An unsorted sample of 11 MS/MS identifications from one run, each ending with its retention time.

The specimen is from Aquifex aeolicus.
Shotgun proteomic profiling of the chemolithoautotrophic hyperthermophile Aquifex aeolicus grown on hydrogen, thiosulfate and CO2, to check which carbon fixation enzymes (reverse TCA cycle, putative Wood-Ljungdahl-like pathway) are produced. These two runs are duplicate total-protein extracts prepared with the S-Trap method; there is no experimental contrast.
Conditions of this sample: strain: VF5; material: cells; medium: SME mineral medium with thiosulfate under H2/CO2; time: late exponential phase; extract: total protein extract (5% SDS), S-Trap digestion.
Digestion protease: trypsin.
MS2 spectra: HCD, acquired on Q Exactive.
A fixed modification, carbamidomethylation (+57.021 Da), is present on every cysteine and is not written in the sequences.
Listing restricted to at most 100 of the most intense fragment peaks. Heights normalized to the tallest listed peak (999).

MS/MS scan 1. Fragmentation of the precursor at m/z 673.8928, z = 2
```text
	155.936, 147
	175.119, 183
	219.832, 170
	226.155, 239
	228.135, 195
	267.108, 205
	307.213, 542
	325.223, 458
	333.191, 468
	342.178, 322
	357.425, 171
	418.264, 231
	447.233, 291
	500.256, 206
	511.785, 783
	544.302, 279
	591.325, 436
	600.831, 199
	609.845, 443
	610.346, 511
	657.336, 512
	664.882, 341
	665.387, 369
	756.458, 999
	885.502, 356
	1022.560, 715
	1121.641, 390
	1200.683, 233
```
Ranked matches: {"KPVHEPLQTGIK": "99%"}
Assignments: 226.16 (b2); 267.11 (HE internal); 307.21 (b3-H2O); 325.22 (b3); 418.26 (y4); 511.79 (y9²⁺); 544.30 (b10²⁺); 591.33 (b5); 600.83 (b11²⁺); 609.85 (y11²⁺); 610.35 (y11²⁺ 13C); 664.88 (parent-H2O²⁺); 665.39 (parent-NH3²⁺); 756.46 (y7); 885.50 (y8); 1022.56 (y9); 1121.64 (y10); 1200.68 (b11)
RT: 31.4 min

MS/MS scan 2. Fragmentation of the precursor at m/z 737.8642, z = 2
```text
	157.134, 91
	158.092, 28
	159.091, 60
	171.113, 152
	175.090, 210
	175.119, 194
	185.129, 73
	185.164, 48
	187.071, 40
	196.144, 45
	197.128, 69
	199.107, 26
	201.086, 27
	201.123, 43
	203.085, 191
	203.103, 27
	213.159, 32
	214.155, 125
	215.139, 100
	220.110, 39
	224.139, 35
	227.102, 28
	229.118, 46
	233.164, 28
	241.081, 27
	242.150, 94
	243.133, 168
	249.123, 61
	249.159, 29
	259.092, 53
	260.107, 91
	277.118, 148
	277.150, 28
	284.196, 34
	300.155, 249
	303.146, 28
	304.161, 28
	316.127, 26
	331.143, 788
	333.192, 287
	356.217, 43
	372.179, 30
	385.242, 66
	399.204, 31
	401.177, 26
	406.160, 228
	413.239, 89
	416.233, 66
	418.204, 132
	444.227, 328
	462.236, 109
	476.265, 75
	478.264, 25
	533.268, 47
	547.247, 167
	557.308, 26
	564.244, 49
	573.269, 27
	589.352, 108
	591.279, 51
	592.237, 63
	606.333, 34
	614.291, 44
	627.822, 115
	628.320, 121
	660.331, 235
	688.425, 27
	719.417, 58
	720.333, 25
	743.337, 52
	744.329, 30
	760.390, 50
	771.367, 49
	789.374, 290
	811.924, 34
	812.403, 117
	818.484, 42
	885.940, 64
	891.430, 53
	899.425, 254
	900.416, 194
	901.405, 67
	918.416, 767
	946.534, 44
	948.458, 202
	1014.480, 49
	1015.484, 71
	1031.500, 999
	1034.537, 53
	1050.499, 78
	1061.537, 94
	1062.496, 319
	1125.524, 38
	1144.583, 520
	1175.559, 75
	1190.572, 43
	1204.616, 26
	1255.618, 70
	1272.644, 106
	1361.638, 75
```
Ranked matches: {"AMQIIEELENER": "99%"}
Assignments: 158.09 (y1-NH3); 175.09 (a2); 175.12 (y1); 203.09 (b2); 214.16 (QI-CO internal); 215.14 (IE-CO internal); 241.08 (EE-H2O internal); 242.15 (QI internal); 243.13 (IE internal); 259.09 (EE internal); 260.11 (MQ internal); 303.15 (a3); 304.16 (y2); 331.14 (b3); 356.22 (IIE internal); 372.18 (IEE internal); 401.18 (y3-NH3); 416.23 (a4); 418.20 (y3); 444.23 (b4); 547.25 (y4); 557.31 (b5); 627.82 (y10-H2O²⁺); 628.32 (y10-H2O²⁺ 13C); 660.33 (y5); 771.37 (y6-H2O); 789.37 (y6); 918.42 (y7); 1014.48 (y8-NH3); 1031.50 (y8); 1144.58 (y9); 1255.62 (y10-NH3); 1272.64 (y10)
Likely co-fragmented peptide: LGLELGMNIETQR, charge 2, m/z 737.39; its peaks: 171.11 (b2); 284.20 (b3); 413.24 (b4); 533.27 (y4); 760.39 (y6); 891.43 (y7); 948.46 (y8); 1061.54 (y9)
RT: 126.9 min

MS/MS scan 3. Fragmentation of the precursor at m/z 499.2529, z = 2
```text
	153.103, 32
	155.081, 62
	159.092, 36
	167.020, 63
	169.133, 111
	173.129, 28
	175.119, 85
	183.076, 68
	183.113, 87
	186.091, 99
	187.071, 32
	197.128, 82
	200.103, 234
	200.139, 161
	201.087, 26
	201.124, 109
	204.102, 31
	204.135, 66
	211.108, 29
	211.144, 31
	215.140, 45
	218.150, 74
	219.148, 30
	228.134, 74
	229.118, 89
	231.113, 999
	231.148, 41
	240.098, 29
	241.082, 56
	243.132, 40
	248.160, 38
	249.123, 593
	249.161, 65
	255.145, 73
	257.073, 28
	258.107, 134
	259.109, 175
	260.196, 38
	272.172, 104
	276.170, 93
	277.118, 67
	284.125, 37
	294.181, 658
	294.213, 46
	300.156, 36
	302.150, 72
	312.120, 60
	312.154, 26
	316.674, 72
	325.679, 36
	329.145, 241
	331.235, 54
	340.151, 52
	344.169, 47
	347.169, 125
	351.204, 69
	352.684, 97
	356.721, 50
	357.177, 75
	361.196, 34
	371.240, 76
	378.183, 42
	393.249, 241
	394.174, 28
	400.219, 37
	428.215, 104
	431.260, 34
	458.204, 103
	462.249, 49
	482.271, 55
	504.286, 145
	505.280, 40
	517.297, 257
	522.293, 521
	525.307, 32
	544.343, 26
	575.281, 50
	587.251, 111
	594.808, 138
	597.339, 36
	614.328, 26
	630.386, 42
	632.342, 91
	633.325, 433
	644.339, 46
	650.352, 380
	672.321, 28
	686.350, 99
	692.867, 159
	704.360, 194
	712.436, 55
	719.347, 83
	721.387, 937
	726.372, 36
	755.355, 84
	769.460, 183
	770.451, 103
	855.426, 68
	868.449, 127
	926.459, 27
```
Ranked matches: {"EFAQEVFK": "99%"}
Assignments: 200.10 (AQ internal); 201.12 (EV-CO internal); 211.11 (EV-H2O internal); 229.12 (EV internal); 240.10 (QE-H2O internal); 249.12 (a2); 258.11 (QE internal); 259.11 (b2-H2O); 276.17 (y2-H2O); 277.12 (b2); 294.18 (y2); 316.67 (y5-H2O²⁺); 325.68 (y5²⁺); 329.15 (AQE internal); 347.17 (FAQ internal); 352.68 (y6-NH3²⁺); 357.18 (QEV internal); 361.20 (y6²⁺); 393.25 (y3); 428.22 (AQEV internal); 458.20 (b4-H2O); 504.29 (y4-H2O); 522.29 (y4); 587.25 (b5-H2O); 632.34 (y5-H2O); 633.33 (y5-NH3); 650.35 (y5); 704.36 (y6-NH3); 721.39 (y6); 868.45 (y7)
RT: 75.9 min

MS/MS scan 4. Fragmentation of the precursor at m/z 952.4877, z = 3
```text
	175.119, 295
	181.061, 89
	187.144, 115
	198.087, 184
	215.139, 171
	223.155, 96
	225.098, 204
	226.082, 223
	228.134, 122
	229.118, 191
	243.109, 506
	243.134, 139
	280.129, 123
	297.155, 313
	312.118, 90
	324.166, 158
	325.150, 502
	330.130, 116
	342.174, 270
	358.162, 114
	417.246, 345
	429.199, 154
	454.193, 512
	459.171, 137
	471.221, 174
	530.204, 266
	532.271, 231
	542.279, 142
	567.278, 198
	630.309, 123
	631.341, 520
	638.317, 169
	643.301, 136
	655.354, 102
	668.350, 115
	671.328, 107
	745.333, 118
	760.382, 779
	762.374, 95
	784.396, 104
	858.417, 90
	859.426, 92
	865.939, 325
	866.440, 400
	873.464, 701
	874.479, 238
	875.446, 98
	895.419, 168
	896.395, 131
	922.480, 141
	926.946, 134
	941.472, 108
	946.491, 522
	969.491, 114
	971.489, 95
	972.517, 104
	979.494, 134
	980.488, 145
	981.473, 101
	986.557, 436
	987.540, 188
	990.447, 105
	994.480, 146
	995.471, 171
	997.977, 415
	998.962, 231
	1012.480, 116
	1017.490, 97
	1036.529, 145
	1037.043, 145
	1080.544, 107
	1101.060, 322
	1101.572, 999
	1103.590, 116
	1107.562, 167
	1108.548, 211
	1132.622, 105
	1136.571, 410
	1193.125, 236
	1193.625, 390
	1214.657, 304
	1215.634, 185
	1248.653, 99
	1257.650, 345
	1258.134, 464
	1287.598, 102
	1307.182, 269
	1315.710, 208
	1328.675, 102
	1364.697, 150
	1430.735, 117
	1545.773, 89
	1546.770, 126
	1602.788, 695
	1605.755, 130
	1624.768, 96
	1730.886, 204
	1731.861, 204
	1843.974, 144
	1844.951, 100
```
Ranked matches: {"QNVELAEEVIKGDDTIDLLEVDIER": "99%"}
Assignments: 175.12 (y1); 187.14 (TI-CO internal); 215.14 (TI internal); 225.10 (b2-H2O); 226.08 (b2-NH3); 229.12 (VE internal); 243.11 (b2); 243.13 (EL internal); 312.12 (AEE-H2O internal); 324.17 (b3-H2O); 325.15 (b3-NH3); 330.13 (AEE internal); 342.17 (b3); 358.16 (EEV internal); 417.25 (y3); 429.20 (AEEV internal); 454.19 (b4-NH3); 471.22 (b4); 532.27 (y4); 542.28 (y9-H2O²⁺); 567.28 (b5-NH3); 631.34 (y5); 638.32 (b6-NH3); 655.35 (b6); 760.38 (y6); 762.37 (b14-NH3²⁺); 784.40 (b7); 865.94 (y15²⁺); 866.44 (y15²⁺ 13C); 873.46 (y7); 895.42 (b8-H2O); 896.40 (b8-NH3); 922.48 (y16²⁺); 926.95 (b17-NH3²⁺); 946.49 (parent-H2O³⁺); 986.56 (y8); 994.48 (b9-H2O); 995.47 (b9-NH3); 1012.48 (b9); 1036.53 (y18²⁺); 1101.06 (y19²⁺); 1101.57 (y9); 1107.56 (b10-H2O); 1108.55 (b10-NH3); 1136.57 (y20²⁺); 1193.13 (y21²⁺); 1193.63 (y21²⁺ 13C); 1214.66 (y10); 1248.65 (y22-H2O²⁺); 1257.65 (y22²⁺); 1307.18 (y23²⁺); 1315.71 (y11); 1430.74 (y12); 1545.77 (y13); 1546.77 (y13 13C); 1602.79 (y14); 1624.77 (b15-NH3); 1730.89 (y15); 1843.97 (y16)
RT: 140.2 min

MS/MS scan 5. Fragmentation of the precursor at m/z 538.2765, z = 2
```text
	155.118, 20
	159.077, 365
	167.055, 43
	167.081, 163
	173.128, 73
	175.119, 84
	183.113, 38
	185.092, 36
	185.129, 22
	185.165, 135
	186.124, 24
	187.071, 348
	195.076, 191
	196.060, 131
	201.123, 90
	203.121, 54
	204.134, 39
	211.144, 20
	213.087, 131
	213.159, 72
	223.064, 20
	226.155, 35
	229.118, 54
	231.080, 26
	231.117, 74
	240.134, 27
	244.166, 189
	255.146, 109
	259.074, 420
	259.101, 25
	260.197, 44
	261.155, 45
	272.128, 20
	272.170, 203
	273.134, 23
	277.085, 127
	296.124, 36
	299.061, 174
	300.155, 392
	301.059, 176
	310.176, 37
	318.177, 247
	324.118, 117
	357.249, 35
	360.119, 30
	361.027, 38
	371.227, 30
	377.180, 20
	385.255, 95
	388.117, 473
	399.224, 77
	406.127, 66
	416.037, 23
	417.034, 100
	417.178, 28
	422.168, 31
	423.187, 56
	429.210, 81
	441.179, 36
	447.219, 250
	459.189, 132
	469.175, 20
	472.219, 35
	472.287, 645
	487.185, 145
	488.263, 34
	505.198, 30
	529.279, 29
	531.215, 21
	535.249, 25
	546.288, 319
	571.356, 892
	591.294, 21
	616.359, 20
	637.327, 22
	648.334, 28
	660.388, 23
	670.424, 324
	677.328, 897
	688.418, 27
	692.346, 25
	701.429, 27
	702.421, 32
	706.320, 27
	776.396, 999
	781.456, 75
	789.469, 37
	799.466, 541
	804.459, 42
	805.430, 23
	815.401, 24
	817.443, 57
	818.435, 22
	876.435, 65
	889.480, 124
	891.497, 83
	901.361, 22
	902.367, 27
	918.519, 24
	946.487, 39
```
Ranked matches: {"DAIVMVEGGGK": "99%"}
Assignments: 159.08 (a2); 186.12 (y2-H2O); 187.07 (b2); 204.13 (y2); 261.16 (y3); 300.16 (b3); 318.18 (y4); 371.23 (a4); 399.22 (b4); 417.18 (MVEG internal); 429.21 (y5-H2O); 447.22 (y5); 546.29 (y6); 677.33 (y7); 776.40 (y8); 815.40 (b8); 889.48 (y9)
RT: 65.1 min

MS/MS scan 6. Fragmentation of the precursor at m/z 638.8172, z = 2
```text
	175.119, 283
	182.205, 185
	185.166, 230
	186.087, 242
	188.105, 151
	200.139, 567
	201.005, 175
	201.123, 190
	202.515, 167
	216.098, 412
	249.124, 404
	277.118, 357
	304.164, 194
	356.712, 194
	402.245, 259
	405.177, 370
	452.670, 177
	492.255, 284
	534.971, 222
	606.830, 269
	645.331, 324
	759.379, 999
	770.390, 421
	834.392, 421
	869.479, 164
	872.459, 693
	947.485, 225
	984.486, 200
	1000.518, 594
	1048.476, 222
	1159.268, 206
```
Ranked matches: {"FEQINNELNR": "99%"}
Assignments: 175.12 (y1); 249.12 (a2); 277.12 (b2); 402.25 (y3); 405.18 (b3); 645.33 (y5); 759.38 (y6); 872.46 (y7); 1000.52 (y8)
RT: 64.8 min

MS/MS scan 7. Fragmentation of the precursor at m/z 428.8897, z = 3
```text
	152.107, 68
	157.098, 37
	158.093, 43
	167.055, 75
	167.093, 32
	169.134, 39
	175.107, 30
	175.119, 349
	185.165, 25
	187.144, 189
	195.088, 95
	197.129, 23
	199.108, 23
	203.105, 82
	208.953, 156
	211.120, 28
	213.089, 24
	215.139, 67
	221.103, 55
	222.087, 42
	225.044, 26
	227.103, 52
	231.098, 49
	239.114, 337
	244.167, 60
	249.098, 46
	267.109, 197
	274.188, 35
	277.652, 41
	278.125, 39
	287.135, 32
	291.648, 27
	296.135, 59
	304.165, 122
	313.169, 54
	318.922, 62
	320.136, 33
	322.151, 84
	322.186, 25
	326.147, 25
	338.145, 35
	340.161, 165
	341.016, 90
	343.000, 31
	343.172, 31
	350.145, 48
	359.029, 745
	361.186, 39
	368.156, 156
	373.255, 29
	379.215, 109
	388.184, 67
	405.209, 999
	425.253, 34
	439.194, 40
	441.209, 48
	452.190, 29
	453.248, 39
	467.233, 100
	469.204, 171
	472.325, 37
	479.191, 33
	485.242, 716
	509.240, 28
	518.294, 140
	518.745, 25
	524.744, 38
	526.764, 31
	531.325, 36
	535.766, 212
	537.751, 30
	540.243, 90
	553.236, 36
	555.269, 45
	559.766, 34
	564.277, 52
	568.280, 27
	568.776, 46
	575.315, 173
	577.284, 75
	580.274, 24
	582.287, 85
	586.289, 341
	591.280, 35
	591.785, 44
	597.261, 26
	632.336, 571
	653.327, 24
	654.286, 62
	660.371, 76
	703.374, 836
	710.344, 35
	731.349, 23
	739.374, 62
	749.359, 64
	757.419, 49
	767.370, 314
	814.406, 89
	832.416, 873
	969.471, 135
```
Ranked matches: {"LTTHEAGGITER": "99%"}
Assignments: 158.09 (y1-NH3); 175.12 (y1); 187.14 (a2); 197.13 (b2-H2O); 203.11 (y3²⁺); 211.12 (TH-CO internal); 213.09 (TE-H2O internal); 215.14 (b2); 221.10 (TH-H2O internal); 231.10 (TE internal); 239.11 (TH internal); 249.10 (HE-H2O internal); 267.11 (HE internal); 287.14 (y2-NH3); 291.65 (b5²⁺); 304.17 (y2); 320.14 (HEA-H2O internal); 322.15 (TTH-H2O internal); 338.15 (HEA internal); 340.16 (TTH internal); 350.15 (THE-H2O internal); 368.16 (THE internal); 388.18 (y3-NH3); 405.21 (y3); 425.25 (a4); 439.19 (THEA internal); 453.25 (b4); 469.20 (TTHE internal); 485.24 (y9²⁺); 518.29 (y4); 526.76 (y10-H2O²⁺); 535.77 (y10²⁺); 564.28 (b5-H2O); 575.32 (y5); 577.28 (y11-H2O²⁺); 582.29 (b5); 586.29 (y11²⁺); 632.34 (y6); 653.33 (b6); 703.37 (y7); 710.34 (b7); 739.37 (a8); 749.36 (b8-H2O); 767.37 (b8); 814.41 (y8-H2O); 832.42 (y8); 969.47 (y9)
RT: 27.7 min

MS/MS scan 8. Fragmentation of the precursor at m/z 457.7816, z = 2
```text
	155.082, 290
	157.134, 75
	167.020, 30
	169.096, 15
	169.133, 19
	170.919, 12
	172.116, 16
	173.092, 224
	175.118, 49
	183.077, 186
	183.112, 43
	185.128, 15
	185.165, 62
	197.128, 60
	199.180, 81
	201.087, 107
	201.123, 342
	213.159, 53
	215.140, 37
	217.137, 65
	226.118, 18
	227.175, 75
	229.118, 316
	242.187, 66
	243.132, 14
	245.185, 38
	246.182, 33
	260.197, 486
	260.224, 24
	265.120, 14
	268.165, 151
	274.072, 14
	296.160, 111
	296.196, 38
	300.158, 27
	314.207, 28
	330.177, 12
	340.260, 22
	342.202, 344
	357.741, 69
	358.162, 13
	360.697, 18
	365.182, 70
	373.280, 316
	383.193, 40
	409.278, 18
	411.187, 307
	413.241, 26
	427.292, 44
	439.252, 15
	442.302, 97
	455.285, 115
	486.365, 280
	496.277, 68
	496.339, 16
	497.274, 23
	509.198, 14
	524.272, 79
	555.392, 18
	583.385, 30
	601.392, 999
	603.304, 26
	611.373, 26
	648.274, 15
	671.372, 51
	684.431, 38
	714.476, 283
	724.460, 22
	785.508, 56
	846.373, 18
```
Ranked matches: {"EAIDIILK": "99%"}
Assignments: 157.13 (AI-CO internal); 173.09 (a2); 183.08 (b2-H2O); 185.13 (AI internal); 199.18 (II-CO internal); 201.09 (b2); 201.12 (ID-CO internal); 227.18 (II internal); 229.12 (ID internal); 242.19 (y2-H2O); 260.20 (y2); 296.16 (b3-H2O); 300.16 (AID internal); 340.26 (IIL internal); 342.20 (IDI internal); 357.74 (y6²⁺); 373.28 (y3); 411.19 (b4-H2O); 413.24 (AIDI internal); 455.29 (IDII internal); 486.37 (y4); 524.27 (b5-H2O); 583.39 (y5-H2O); 601.39 (y5); 714.48 (y6); 785.51 (y7)
RT: 97.6 min

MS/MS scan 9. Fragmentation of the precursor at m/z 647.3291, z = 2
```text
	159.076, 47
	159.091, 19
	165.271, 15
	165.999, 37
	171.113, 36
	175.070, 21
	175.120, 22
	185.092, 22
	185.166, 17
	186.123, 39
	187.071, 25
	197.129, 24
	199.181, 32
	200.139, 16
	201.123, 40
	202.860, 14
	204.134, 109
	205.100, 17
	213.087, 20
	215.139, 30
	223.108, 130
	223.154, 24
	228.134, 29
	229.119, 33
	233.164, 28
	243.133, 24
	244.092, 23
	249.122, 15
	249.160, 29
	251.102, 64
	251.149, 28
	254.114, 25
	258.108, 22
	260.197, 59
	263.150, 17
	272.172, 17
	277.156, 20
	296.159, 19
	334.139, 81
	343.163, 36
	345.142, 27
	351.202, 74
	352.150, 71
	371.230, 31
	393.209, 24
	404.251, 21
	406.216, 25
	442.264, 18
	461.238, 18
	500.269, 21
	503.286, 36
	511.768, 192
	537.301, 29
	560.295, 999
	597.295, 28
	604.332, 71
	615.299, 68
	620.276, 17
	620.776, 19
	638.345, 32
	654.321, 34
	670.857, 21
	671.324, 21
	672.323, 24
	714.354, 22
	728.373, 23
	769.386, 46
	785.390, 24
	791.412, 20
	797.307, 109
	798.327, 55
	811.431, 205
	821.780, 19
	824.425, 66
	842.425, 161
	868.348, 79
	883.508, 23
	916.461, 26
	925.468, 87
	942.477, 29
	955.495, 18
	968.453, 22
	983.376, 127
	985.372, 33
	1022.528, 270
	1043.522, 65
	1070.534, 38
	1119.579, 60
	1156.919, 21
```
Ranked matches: {"SSPPTWTSVFGK": "99%"}
Assignments: 159.09 (W immonium); 175.07 (b2); 185.09 (SP internal); 186.12 (y2-H2O); 204.13 (y2); 254.11 (b3-H2O); 296.16 (PPT internal); 351.20 (y3); 511.77 (y9²⁺); 537.30 (y5); 560.30 (y10²⁺); 638.35 (y6); 824.43 (y7); 925.47 (y8); 1022.53 (y9); 1119.58 (y10)
RT: 114.1 min

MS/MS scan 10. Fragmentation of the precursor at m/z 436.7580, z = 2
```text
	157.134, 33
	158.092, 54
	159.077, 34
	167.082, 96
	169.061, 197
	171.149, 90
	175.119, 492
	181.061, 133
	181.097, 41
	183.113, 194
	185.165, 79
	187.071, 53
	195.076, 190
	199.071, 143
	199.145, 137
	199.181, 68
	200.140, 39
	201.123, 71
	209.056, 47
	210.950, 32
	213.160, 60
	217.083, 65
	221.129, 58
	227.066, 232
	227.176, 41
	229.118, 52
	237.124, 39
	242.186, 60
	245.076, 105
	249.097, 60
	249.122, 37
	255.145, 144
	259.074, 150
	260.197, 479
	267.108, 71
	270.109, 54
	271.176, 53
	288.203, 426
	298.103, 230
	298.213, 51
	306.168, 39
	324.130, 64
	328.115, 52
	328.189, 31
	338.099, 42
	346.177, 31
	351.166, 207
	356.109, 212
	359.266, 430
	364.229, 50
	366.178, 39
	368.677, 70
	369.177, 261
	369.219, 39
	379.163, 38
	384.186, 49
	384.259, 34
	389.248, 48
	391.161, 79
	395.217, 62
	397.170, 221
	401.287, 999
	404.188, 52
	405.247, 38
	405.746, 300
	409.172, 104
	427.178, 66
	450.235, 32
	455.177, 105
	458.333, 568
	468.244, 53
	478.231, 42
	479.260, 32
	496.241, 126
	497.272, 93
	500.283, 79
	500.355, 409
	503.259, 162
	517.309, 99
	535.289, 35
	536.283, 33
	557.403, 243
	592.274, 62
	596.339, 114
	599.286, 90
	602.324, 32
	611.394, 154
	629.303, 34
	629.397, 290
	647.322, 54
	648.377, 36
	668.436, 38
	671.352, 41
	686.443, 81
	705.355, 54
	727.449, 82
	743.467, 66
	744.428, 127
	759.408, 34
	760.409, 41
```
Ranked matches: {"EGEVVVLK": "99%"}
Assignments: 159.08 (a2); 169.06 (b2-H2O); 187.07 (b2); 242.19 (y2-H2O); 260.20 (y2); 298.10 (b3-H2O); 298.21 (VVV internal); 328.19 (EVV internal); 359.27 (y3); 397.17 (b4-H2O); 458.33 (y4); 496.24 (b5-H2O); 557.40 (y5); 668.44 (y6-H2O); 686.44 (y6); 743.47 (y7)
Likely co-fragmented peptide: EDEVLIR, charge 2, m/z 437.24; its peaks: 175.12 (y1); 245.08 (b2); 288.20 (y2); 401.29 (y3); 500.36 (y4); 629.40 (y5); 744.43 (y6)
RT: 48.4 min

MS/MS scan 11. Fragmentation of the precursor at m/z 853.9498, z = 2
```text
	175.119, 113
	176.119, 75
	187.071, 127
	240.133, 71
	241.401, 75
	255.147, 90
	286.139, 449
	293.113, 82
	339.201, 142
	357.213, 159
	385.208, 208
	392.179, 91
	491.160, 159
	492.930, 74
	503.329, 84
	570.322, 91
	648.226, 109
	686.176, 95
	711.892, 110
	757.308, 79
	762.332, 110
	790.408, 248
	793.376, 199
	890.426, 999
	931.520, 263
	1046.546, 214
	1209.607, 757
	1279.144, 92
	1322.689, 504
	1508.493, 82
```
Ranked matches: {"EGVVIYDGEIESLKR": "99%"}
Assignments: 175.12 (y1); 187.07 (b2); 286.14 (b3); 357.21 (a4); 385.21 (b4); 392.18 (IYD internal); 503.33 (y4); 931.52 (y8); 1046.55 (y9); 1209.61 (y10); 1322.69 (y11)
RT: 100.8 min